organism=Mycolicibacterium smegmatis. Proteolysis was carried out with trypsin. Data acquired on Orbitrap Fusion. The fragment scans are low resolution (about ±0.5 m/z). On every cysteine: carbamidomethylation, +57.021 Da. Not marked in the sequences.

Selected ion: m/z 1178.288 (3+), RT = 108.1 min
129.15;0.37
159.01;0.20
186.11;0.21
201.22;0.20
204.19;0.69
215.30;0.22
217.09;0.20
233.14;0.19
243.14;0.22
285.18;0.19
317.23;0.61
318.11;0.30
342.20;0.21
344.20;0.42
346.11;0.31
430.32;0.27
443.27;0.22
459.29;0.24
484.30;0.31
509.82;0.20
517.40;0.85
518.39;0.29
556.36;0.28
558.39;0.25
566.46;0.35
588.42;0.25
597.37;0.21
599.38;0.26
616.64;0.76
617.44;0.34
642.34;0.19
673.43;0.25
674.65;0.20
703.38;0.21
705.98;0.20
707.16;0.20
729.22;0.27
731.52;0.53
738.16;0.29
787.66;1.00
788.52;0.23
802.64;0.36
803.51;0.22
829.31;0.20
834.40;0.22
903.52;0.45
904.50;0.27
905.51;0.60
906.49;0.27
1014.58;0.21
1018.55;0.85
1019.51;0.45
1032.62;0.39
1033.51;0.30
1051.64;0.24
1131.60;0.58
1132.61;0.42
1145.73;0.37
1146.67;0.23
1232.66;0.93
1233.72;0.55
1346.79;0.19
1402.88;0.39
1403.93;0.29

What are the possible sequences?
KAM[+15.9949]LQDMAILTGGQVISEEVGLSLETADVSLLGK
How sure: 95%

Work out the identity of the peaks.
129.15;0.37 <y1-18>
159.01;0.20 <n/a>
186.11;0.21 <y2-18>
201.22;0.20 <n/a>
204.19;0.69 <y2>
215.30;0.22 <n/a>
217.09;0.20 <n/a>
233.14;0.19 <n/a>
243.14;0.22 <n/a>
285.18;0.19 <n/a>
317.23;0.61 <y3>
318.11;0.30 <n/a>
342.20;0.21 <n/a>
344.20;0.42 <n/a>
346.11;0.31 <n/a>
430.32;0.27 <y4>
443.27;0.22 <b4-17>
459.29;0.24 <n/a>
484.30;0.31 <n/a>
509.82;0.20 <b9^2>
517.40;0.85 <y5>
518.39;0.29 <y5 13C>
556.36;0.28 <n/a>
558.39;0.25 <n/a>
566.46;0.35 <b10^2>
588.42;0.25 <b5>
597.37;0.21 <n/a>
599.38;0.26 <y6-17>
616.64;0.76 <n/a>
617.44;0.34 <n/a>
642.34;0.19 <n/a>
673.43;0.25 <y13^2>
674.65;0.20 <n/a>
703.38;0.21 <b6>
705.98;0.20 <n/a>
707.16;0.20 <n/a>
729.22;0.27 <n/a>
731.52;0.53 <y7>
738.16;0.29 <b14^2>
787.66;1.00 <b15^2>
788.52;0.23 <n/a>
802.64;0.36 <y8>
803.51;0.22 <y8 13C>
829.31;0.20 <n/a>
834.40;0.22 <b7>
903.52;0.45 <y9>
904.50;0.27 <y9 13C>
905.51;0.60 <b8>
906.49;0.27 <b8 13C>
1014.58;0.21 <y10-18>
1018.55;0.85 <b9>
1019.51;0.45 <b9 13C>
1032.62;0.39 <y10>
1033.51;0.30 <y10 13C>
1051.64;0.24 <n/a>
1131.60;0.58 <b10>
1132.61;0.42 <b10 13C>
1145.73;0.37 <y11>
1146.67;0.23 <y11 13C>
1232.66;0.93 <b11 or y12>
1233.72;0.55 <n/a>
1346.79;0.19 <b13>
1402.88;0.39 <y14>
1403.93;0.29 <y14 13C>

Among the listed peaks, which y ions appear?
y2, y3, y4, y5, y7, y8, y9, y10, y11, y13 and y14.

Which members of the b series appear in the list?
b5, b6, b7, b8, b9, b10, b13, b14 and b15.